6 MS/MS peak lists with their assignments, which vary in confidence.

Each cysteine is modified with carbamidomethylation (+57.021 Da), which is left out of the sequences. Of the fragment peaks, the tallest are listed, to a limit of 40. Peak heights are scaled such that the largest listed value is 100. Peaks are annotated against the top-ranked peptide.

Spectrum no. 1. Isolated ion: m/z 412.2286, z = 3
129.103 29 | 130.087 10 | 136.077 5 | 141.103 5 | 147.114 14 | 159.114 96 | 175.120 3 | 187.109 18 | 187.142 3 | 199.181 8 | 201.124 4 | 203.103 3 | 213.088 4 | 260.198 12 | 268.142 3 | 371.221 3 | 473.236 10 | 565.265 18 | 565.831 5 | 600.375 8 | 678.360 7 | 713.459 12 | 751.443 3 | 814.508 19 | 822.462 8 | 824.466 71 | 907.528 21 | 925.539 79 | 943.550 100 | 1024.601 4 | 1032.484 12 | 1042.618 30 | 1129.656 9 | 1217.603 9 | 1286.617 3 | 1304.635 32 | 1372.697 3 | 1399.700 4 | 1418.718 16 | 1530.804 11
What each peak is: no ion series assigned
Peptide: no reliable match

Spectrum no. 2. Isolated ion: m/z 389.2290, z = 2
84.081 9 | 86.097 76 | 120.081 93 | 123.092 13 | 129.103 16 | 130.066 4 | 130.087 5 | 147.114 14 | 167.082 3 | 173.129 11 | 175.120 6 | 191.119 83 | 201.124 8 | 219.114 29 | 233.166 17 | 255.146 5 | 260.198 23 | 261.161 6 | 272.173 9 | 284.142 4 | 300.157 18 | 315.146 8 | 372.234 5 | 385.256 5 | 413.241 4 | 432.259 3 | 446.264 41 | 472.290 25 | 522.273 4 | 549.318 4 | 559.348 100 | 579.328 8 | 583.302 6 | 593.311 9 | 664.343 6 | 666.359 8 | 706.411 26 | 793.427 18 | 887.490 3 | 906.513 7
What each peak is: 147.114 [y(1)+], 260.198 [y(2)+], 446.264 [y(4)+], 559.348 [y(5)+], 706.411 [y(6)+], 219.114 [b(2)+], 129.103 [y(1)-H2O+], 130.087 [y(1)-NH3+], 191.119 [a(2)+], 233.166 [int(FL-CO)], 261.161 [int(FL)], 300.157 [int(LGE)], 413.241 [int(LGEL)], 84.081 [imm. K-NH3], 86.097 [imm. L/I], 120.081 [imm. F]
Peptide: AFLGELK
Estimated probability: 0.85
Theoretical neutral mass: 776.4432 Da; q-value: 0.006; Taxon: Homo sapiens

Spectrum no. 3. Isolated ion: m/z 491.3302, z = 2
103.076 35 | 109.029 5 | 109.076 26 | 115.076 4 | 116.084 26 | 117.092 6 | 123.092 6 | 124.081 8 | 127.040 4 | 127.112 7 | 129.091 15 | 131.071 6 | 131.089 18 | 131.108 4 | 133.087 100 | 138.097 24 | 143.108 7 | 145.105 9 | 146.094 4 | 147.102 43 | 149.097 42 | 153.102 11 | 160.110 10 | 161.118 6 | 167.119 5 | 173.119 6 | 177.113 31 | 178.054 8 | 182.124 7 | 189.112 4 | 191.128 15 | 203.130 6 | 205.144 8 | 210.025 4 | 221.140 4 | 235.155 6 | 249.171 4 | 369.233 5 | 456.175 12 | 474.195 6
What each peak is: no ion series assigned
Peptide: no peptide assigned

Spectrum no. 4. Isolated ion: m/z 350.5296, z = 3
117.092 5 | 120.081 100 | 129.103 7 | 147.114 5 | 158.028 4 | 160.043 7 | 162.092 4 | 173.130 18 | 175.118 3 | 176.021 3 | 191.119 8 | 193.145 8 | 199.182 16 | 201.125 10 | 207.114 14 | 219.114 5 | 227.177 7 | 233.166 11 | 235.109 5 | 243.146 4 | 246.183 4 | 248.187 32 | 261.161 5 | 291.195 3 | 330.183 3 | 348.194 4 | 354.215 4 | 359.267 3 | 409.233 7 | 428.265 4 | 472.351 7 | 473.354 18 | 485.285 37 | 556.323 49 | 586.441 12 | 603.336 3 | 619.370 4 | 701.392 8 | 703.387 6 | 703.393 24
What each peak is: no ion series assigned
Peptide: unknown

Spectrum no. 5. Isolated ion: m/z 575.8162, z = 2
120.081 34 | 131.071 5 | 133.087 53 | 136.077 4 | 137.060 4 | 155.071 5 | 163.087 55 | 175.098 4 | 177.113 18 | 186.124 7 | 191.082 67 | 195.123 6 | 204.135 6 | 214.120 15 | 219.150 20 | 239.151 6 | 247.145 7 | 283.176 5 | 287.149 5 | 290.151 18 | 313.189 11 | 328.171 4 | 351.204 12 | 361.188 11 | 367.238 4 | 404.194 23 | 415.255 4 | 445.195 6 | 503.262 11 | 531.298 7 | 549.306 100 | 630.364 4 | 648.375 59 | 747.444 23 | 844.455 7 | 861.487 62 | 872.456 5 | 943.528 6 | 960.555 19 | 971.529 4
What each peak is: no ion series assigned
Peptide: not identified

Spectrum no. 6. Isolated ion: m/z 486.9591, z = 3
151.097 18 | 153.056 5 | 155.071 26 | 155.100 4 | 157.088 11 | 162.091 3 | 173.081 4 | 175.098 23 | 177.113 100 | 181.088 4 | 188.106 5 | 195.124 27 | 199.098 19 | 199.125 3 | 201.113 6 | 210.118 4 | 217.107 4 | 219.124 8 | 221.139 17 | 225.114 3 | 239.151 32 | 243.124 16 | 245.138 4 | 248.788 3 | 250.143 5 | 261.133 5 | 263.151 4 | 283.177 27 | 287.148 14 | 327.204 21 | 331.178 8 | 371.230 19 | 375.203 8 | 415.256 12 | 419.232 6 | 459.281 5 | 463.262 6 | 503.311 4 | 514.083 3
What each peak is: no ion series assigned
Peptide: none found

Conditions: Sample origin: Homo sapiens. Proteins were digested with trypsin. Instrument used: Orbitrap Exploris 480. These are deconvoluted peaks, so an ion of higher charge, the precursor included, can appear at its 1+ m/z.